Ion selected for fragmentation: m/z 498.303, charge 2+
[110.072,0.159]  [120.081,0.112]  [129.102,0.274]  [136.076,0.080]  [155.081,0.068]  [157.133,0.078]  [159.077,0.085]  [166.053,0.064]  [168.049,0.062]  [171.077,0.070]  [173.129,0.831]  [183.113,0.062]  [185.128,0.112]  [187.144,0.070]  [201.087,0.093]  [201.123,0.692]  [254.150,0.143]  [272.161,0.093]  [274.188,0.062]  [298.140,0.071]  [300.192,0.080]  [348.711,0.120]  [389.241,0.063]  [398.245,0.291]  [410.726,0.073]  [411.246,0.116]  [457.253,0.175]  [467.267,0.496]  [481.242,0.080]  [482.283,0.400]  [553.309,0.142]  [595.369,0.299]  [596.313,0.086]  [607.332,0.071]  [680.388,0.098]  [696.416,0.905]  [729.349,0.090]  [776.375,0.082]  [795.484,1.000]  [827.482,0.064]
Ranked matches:
1. TVVTIAHRV 0.99
PTMs: none
Elemental formula: C44H78N14O12
Calculated mass: 994.5924 Da
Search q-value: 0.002
Order taken from the database: T1-V2, R8-V9
Matched peaks: y(7) 795.484; y(6) 696.416; a(2) 173.129; b(2) 201.123; y(4) 482.283; y(5) 595.369; y(7)++ 398.245; imm. H 110.072; y(6)++ 348.711; y(3) 411.246; internal-IA 185.128; b(3) 300.192; internal-IA-CO 157.133; y(7)-H2O++ 389.241; b(2)-H2O 183.113; y(2) 274.188

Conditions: Biological source: Homo sapiens. Sample details: extract: HLA-I bound peptides (immunoprecipitation). Protease: none. MS instrument: Orbitrap Fusion Lumos | fragmentation: HCD.